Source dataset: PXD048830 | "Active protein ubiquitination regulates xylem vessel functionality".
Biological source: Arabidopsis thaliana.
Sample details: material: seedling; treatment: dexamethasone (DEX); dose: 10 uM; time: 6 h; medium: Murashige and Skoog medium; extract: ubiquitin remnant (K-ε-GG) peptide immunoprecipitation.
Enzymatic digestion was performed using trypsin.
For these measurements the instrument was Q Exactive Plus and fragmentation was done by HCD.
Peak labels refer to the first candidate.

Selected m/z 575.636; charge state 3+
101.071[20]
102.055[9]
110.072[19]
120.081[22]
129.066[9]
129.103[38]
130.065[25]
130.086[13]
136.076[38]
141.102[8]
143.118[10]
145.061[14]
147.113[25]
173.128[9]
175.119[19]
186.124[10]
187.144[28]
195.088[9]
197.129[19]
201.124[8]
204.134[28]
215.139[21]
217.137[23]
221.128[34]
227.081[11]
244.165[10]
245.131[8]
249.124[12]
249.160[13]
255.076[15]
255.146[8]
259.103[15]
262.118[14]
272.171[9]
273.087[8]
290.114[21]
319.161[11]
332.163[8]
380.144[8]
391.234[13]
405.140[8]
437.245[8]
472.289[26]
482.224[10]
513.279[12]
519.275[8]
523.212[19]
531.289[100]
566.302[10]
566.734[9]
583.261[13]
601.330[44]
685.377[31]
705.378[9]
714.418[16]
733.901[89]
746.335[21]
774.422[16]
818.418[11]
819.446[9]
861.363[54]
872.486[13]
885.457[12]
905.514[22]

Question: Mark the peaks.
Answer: 175.119 (y1), 272.171 (y2), 472.289 (y4), 601.330 (y5), 714.418 (y6), 872.486 (y8), 685.377 (y12(2+)), 733.901 (y13(2+)), 819.446 (y15(2+)), 145.061 (b2), 259.103 (b3), 255.146 (y2-17), 102.055 (Imm-E)

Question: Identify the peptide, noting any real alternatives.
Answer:
1. SGNPPASK[GG]SAIESLPR | near certain

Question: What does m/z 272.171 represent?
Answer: m/z 272.171 is due to y2, that is, the last 2 residues (PR), charge 1+.

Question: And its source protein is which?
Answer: E3 ubiquitin-protein ligase RDUF1 (RDUF1, Q9SNB6), residues 186 to 201 (shared; other genes: 7).

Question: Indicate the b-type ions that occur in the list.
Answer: b2 and b3.

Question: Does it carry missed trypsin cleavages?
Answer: Count: 0.